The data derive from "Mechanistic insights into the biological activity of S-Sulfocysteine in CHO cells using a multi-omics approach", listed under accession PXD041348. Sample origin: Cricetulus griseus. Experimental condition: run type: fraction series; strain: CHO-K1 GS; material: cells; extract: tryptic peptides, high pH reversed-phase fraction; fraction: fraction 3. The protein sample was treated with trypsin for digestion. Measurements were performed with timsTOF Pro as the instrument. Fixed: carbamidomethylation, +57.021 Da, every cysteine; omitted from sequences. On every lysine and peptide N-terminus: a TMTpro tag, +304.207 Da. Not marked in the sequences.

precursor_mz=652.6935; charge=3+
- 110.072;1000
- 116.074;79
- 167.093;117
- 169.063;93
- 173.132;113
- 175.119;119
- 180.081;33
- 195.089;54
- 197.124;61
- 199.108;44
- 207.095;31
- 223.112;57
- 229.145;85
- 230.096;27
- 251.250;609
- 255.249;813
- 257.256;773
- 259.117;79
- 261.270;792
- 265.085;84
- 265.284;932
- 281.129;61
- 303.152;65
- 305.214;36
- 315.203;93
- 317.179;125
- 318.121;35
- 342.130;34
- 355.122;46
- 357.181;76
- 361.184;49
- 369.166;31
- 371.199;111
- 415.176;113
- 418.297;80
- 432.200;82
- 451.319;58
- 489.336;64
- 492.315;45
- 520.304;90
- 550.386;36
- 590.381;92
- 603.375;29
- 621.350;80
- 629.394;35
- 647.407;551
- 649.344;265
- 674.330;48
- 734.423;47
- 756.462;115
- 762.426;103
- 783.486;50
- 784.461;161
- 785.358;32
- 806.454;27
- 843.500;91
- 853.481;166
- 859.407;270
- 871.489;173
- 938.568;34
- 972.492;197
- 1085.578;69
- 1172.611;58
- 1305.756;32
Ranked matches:
1. IATGHSIIGQLEPCR	secure, 99%
Modifications: only the fixed ones | Calculated mass: 1955.0583 Da | Mass error: +0.2 ppm | Intensity explained: 35% | Cleavages seen: 12 of 14 | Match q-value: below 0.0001 | Precursor neutral mass: 1955.059 Da
Fragment assignments:
- y1, 175.119
- y3, 432.200
- y4(2+), 281.129
- y5, 674.330
- y7, 859.407
- y8, 972.492
- y9, 1085.578
- y10, 1172.611
- b1, 418.297
- b2, 489.336
- b3, 590.381
- b4, 647.407
- b5, 784.461
- b6, 871.489
- y2-NH3, 318.121
- y3-NH3, 415.176
- y6-NH3, 785.358
- b4-H2O, 629.394
- b6-H2O, 853.481
- a6, 843.500
- imm H, 110.072
- whole tag, 305.214